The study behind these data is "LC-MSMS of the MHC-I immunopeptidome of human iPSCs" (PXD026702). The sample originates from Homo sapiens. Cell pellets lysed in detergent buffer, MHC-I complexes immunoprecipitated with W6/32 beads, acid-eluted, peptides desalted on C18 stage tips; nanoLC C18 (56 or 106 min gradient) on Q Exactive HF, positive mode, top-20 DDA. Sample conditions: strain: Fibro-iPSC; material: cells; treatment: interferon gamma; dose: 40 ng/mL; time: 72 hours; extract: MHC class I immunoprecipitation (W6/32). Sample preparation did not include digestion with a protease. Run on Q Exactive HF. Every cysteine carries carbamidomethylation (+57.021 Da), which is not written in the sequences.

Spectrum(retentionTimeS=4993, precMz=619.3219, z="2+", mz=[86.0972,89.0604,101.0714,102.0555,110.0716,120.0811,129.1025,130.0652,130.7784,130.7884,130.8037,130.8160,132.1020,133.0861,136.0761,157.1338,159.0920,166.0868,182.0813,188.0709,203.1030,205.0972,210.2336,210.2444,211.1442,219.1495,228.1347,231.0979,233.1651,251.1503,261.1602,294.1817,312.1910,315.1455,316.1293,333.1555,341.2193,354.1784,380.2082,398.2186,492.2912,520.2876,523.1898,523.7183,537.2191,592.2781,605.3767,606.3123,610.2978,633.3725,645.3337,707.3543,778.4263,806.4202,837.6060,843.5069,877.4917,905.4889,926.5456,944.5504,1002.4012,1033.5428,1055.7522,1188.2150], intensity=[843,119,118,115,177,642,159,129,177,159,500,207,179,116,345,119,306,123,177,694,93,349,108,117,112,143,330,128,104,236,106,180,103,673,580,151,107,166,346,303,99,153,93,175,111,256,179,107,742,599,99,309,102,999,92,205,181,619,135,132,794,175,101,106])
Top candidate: HLFPDPVVQW
Probability correct: 99%
Runners-up: none found
Modified residues: none | Theoretical neutral mass: 1236.6291 Da | Precursor mass error: +0.1 ppm | Backbone bonds with an ion: 7 of 9 | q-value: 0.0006 | Protein match: Transmembrane protein 177 (TMEM177, Q53S58) | Protein positions: 35-44 | Protein's organism: Homo sapiens
Annotation: 205.0972 y1, 333.1555 y2, 251.1503 b2, 398.2186 b3, 610.2978 b5, 707.3543 b6, 354.1784 b6++, 806.4202 b7, 905.4889 b8, 1033.5428 b9, 315.1455 y2-H2O, 316.1293 y2-NH3, 380.2082 b3-H2O, 778.4263 a7, 877.4917 a8, 228.1347 internal-VQ, 233.1651 internal-LF-CO, 261.1602 internal-LF, 86.0972 Imm-L/I, 101.0714 Imm-Q, 110.0716 Imm-H, 120.0811 Imm-F, 159.0920 Imm-W